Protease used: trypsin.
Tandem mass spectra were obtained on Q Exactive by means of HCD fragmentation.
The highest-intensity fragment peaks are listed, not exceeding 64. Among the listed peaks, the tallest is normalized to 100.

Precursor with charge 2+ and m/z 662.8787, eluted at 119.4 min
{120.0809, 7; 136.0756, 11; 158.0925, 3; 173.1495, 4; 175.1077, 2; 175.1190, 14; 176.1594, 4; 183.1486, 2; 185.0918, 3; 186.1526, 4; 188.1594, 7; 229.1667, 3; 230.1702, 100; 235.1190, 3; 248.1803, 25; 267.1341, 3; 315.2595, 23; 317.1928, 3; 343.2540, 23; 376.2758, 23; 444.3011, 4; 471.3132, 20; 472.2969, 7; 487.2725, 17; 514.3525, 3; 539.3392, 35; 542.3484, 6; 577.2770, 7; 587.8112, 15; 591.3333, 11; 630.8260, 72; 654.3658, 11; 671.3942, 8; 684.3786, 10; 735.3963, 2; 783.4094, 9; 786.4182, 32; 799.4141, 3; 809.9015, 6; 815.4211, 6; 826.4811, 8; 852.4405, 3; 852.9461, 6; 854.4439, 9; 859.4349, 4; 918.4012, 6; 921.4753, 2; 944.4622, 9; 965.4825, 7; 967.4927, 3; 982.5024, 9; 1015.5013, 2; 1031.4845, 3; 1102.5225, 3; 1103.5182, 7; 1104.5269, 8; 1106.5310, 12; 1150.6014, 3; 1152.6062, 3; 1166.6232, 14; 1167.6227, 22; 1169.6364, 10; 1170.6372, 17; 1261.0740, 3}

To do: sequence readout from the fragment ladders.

The precursor m/z of 662.8787 at charge 2+ translates to a neutral mass of 1323.743 Da.

y ladder, starting at 19.018 for water plus a proton, read from the C-terminus:
y1 376.2758: +357.2580 = K(+229.16)
y2 539.3392: +163.0634 = Y
y3 654.3658: +115.0266 = D
y4 783.4094: +129.0436 = E
y5 854.4439: +71.0345 = A
y6 982.5024: +128.0585 = Q
Going from the last y ion to the whole peptide (MH+): 342.25 = L/I with the terminal +229.16

Series: b; read from: N-terminus; start: a proton (1.007):
b1 343.2540: +342.2467 = L/I with the terminal +229.16
b2 471.3132: +128.0592 = Q
b3 542.3484: +71.0352 = A
b4 671.3942: +129.0458 = E
b5 786.4182: +115.0240 = D
Spacing between the final b ion and MH+ minus water: 520.32 = tentatively K(+229.16) + Y, order unknown

The spectrum matches [TMT6plex]-LQAEDYK[TMT6plex], whose calculated mass is 1323.744 Da. The ladders do not distinguish L from I.

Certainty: 0.99
Explained peaks:
Y immonium 136.08
whole tag 230.17
a1 315.26
b1 343.25
y1 376.28
b2 471.31
a3 514.35
y2 539.34
b3 542.35
y3 654.37
b4 671.39
y4 783.41
b5 786.42
y5 854.44
y6-NH3 965.48
y6 982.50